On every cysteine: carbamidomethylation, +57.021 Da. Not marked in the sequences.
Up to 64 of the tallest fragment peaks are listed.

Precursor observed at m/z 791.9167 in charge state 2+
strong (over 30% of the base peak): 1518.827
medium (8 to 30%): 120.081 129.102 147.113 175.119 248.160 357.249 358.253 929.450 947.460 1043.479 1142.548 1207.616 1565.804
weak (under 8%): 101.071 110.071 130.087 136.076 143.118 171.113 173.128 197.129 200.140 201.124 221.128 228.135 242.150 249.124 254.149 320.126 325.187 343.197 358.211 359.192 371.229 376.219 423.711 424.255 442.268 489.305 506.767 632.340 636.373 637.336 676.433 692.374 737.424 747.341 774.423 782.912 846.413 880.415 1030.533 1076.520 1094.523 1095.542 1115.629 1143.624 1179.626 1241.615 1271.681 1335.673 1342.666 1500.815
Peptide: RM(ox)DASGLVTFLQTK [0.99]
Bond coverage: 7 of 13
Precursor neutral mass: 1581.819 Da
Explained peaks: 101.071 Imm-Q, 120.081 Imm-F, 129.102 y1-H2O, 130.087 y1-NH3, 147.113 y1, 248.160 y2, 325.187 internal LQT-H2O, 343.197 internal LQT, 358.211 y3-H2O, 359.192 y3-NH3, 371.229 internal GLVT, 376.219 y3, 423.711 b8^2+, 489.305 y4, 636.373 y5, 737.424 y6, 747.341 b7, 782.912 precursor-H2O^2+, 846.413 b8, 929.450 b9-H2O, 947.460 b9, 1030.533 b10-CH4SO, 1076.520 b10-H2O, 1094.523 b10, 1143.624 b11-CH4SO, 1179.626 a11, 1207.616 b11, 1271.681 b12-CH4SO, 1335.673 b12

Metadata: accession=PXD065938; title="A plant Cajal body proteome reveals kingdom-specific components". The material is from Nicotiana benthamiana. Conditions of this sample: material: leaf nuclear fractions and isolated Cajal bodies; extract: fluorescence-activated sorted nuclei and particles, crosslink reversed; method: label-free, Orbitrap Exploris 480, top20 HCD; pooled peak list. Proteolysis was carried out with trypsin. Processing: isotope clusters collapsed and converted to charge 1; other peaks left as measured.